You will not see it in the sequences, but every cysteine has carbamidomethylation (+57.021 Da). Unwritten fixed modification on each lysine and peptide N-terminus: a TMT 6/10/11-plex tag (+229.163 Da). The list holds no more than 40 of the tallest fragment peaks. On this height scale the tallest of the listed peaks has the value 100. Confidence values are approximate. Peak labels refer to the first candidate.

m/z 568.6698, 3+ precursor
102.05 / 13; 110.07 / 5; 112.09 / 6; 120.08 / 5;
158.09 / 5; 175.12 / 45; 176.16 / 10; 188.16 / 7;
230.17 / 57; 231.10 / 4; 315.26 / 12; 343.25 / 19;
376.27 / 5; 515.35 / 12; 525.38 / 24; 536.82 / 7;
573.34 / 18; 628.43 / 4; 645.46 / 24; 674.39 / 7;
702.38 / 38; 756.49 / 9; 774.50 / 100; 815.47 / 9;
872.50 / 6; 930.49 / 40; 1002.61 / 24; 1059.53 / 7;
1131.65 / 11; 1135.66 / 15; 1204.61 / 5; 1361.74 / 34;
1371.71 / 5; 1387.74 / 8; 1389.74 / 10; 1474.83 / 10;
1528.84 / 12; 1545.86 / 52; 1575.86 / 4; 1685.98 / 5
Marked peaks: 175.12 y1, 645.46 y3, 774.50 y4, 1002.61 y6, 1131.65 y7, 1361.74 y9, 343.25 b1, 573.34 b3, 702.38 b4, 815.47 b5, 930.49 b6, 1059.53 b7, 158.09 y1-NH3, 515.35 y2-NH3, 628.43 y3-NH3, 756.49 y4-H2O, 872.50 y5-NH3, 315.26 a1, 674.39 a4, 231.10 int TE, 102.05 immonium E, 112.09 immonium R-NH3, 230.17 tag ion
Candidates: {"ITEEIDELKR": "high, 99%"}
Chemical formula: C69[13C]8H132N16[15N]2O24
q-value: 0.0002
Species: Nematostella vectensis

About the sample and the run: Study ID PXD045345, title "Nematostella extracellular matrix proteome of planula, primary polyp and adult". The sample was sourced from Nematostella vectensis. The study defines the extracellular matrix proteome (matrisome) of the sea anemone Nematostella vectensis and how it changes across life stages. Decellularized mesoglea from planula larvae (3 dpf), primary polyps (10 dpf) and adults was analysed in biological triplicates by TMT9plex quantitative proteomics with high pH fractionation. The sample: material: decellularized mesoglea (extracellular matrix). The enzyme used for digestion was trypsin. The measurements were made on Q Exactive.